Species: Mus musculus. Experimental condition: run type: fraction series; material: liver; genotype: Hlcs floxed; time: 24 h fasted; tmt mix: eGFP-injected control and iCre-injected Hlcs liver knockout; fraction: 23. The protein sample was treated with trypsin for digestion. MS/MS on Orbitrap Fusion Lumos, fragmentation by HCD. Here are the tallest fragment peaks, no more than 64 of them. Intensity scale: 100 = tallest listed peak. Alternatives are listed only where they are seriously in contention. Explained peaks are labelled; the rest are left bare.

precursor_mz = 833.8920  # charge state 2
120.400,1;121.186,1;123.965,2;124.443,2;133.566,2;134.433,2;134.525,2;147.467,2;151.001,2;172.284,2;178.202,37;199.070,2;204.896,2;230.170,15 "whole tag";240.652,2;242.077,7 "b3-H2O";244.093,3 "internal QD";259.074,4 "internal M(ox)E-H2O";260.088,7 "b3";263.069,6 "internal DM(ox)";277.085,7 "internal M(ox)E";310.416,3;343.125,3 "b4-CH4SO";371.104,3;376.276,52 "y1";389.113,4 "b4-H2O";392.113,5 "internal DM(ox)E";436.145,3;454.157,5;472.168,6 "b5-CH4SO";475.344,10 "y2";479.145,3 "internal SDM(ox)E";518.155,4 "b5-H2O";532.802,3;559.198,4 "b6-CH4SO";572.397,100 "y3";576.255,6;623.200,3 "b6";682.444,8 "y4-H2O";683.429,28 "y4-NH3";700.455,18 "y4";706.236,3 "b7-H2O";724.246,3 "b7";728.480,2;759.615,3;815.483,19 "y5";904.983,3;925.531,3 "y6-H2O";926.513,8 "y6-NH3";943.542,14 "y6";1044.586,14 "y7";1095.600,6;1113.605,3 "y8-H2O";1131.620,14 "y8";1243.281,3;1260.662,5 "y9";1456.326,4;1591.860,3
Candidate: GSDM(ox)ESTQDQPVK(tmt) (almost certain, 99%)
Molecular formula: C64[13C]4H112N17[15N]O28S
Error: -1.5 ppm
Bond coverage: 10 of 12
Organism: Mus musculus
Observed mass: 1665.769 Da
Residues the ladder does not order: G1-D3